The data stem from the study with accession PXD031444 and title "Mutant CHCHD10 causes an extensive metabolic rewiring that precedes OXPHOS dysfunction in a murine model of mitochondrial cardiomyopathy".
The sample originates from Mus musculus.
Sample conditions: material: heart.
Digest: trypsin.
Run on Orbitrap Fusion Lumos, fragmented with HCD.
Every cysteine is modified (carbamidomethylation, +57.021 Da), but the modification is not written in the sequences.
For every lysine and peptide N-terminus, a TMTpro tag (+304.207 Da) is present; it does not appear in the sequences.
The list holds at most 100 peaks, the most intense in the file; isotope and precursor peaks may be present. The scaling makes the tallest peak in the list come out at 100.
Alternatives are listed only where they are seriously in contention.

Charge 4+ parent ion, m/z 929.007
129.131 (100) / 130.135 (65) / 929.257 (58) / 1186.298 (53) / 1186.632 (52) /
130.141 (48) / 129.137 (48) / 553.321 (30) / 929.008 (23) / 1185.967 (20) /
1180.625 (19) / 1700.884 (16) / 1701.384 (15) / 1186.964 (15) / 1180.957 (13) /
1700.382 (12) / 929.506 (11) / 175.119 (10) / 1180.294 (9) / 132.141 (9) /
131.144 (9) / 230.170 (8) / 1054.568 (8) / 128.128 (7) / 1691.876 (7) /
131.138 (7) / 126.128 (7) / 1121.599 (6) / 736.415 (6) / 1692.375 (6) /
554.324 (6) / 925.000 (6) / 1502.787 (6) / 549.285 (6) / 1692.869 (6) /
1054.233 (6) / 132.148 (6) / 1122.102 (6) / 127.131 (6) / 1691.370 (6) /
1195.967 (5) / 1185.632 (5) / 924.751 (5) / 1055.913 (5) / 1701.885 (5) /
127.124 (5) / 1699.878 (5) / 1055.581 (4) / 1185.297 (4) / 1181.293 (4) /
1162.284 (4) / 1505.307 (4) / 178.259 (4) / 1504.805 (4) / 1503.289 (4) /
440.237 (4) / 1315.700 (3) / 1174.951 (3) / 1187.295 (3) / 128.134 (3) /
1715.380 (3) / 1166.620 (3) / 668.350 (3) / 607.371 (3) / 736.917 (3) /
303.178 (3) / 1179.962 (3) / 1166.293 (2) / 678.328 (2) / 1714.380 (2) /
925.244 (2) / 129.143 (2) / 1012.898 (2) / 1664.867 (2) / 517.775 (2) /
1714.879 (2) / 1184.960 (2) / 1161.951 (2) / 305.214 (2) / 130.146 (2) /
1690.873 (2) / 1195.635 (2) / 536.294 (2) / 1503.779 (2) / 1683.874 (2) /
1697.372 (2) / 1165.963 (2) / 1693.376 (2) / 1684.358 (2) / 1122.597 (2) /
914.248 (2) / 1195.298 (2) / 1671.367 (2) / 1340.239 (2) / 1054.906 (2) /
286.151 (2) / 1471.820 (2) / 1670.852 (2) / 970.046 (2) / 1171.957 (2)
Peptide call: EDESIRPFKVETSDEEIKDLHQR (0.99)
Intensity explained: 64%; Cleavages seen: 11 of 22; Source protein: Epoxide hydrolase 1 (Ephx1, Q9D379); Species: Mus musculus
Peak annotations: reporter (126.128) | reporter (127.124) | reporter (127.131) | reporter (128.128) | reporter (128.134) | reporter (129.131) | reporter (129.137) | reporter (129.143) | reporter (130.135) | reporter (130.141) | reporter (130.146) | reporter (131.138) | reporter (131.144) | reporter (132.141) | reporter (132.148) | y1 (175.119) | y2-NH3 (286.151) | y2 (303.178) | cleaved tag (305.214) | y3 (440.237) | b6++ (517.775) | y4-NH3 (536.294) | b2 (549.285) | y4 (553.321) | y4 isotope (554.324) | y7++ (607.371) | y5 (668.350) | b3 (678.328) | y9++ (736.415) | y9++ isotope (736.917) | p-NH3++++ (924.751) | p-NH3++++ isotope (925.000) | p-NH3++++ 2nd isotope (925.244) | p++++ (929.008) | p++++ isotope (929.257) | p++++ 2nd isotope (929.506) | b11++ (970.046) | b19+++ (1054.233) | b19+++ isotope (1054.568) | b19+++ 2nd isotope (1054.906) | b14++ (1121.599) | b14++ isotope (1122.102) | b14++ 2nd isotope (1122.597) | b22+++ (1180.294) | b22+++ isotope (1180.625) | b22+++ 2nd isotope (1180.957) | b22+++ 3rd isotope (1181.293) | y17++ (1340.239) | y9 (1471.820)